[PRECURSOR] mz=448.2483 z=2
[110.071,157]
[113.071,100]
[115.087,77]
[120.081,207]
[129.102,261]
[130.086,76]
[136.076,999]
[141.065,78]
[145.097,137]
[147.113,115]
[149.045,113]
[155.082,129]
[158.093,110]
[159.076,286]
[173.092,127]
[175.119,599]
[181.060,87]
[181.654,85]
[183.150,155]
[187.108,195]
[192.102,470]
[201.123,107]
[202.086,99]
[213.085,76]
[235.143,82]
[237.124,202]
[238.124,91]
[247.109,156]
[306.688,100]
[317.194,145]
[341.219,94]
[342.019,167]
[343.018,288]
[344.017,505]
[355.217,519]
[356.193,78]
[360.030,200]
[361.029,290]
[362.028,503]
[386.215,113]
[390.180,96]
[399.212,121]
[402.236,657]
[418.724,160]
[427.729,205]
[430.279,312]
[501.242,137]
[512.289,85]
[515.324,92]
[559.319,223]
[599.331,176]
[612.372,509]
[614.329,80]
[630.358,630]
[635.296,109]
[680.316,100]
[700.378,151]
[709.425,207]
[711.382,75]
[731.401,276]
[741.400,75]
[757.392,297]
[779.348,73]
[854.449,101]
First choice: DAPPLPASK - 99%
Calculated mass: 894.4811 Da; Precursor error: +1.1 ppm; Explained intensity: 21%; Measured neutral mass: 894.482 Da
Annotated peaks: 147.113 [y1], 402.236 [y4], 515.324 [y5], 612.372 [y6], 306.688 [y6^2], 709.425 [y7], 355.217 [y7^2], 129.102 [y1-H2O], 130.086 [y1-NH3], 159.076 [a2]
Likely interfering peptide: YTAELAAR (2+), giving 175.119 [y1], 317.194 [y3], 430.279 [y4], 559.319 [y5], 630.358 [y6], 731.401 [y7]

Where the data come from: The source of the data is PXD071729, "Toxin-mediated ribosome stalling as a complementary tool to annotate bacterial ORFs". Source organism: Mycobacterium tuberculosis H37Rv. The protein sample was treated with trypsin for digestion. Acquisition instrument: Orbitrap Eclipse.